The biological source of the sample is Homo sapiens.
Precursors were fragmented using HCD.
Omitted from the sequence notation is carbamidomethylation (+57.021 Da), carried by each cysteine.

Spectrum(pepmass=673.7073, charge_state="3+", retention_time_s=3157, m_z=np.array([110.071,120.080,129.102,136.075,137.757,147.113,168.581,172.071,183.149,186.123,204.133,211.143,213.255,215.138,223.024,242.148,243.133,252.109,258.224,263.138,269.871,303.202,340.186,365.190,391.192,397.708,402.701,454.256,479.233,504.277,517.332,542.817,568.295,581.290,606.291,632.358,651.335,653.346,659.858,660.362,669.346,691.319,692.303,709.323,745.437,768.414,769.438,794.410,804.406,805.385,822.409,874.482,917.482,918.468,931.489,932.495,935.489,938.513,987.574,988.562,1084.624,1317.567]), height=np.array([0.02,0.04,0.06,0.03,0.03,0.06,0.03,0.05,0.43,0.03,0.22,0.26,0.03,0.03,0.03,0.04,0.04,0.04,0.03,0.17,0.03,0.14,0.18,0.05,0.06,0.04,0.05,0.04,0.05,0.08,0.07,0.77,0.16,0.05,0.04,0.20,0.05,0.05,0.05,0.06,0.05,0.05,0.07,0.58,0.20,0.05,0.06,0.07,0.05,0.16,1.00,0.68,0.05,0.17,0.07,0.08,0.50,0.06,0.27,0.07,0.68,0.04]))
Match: INHNTELLPIELDTLVGK - 0.99
Modifications: none
Molecular formula: C90H151N23O29
Calculated mass: 2018.1048 Da
Precursor mass error: -2.3 ppm
Explained intensity: 84%
Bonds covered: 13 of 17
Protein: TGF-beta receptor type-2 (TGFBR2, P37173)
Residues: 235-252
Organism: Homo sapiens
Precursor neutral mass: 2018.100 Da
Order not fixed by the main ion series: I1-H3, T5-E6, T14-L15
Annotated peaks: 822.409 -> b7 | 542.817 -> y10++ | 874.482 -> y8 | 1084.624 -> y10 | 709.323 -> b6 | 935.489 -> b8 | 183.149 -> internal-LP-CO | 987.574 -> y9 | 211.143 -> internal-LP | 204.133 -> y2 | 632.358 -> y6 | 745.437 -> y7 | 340.186 -> internal-PIE | 918.468 -> b8-NH3 | 568.295 -> internal-PIELD | 805.385 -> b7-NH3 | 303.202 -> y3 | 692.303 -> b6-NH3 | 517.332 -> y5 | 794.410 -> a7 | 129.102 -> y1-H2O | 147.113 -> y1 | 917.482 -> b8-H2O | 691.319 -> b6-H2O | 804.406 -> b7-H2O | 669.346 -> internal-PIELDT | 402.701 -> b7-H2O++ | 365.190 -> b3 | 479.233 -> b4 | 252.109 -> internal-NH | 243.133 -> internal-EL | 186.123 -> y2-H2O | 215.138 -> internal-TL | 110.071 -> imm(H)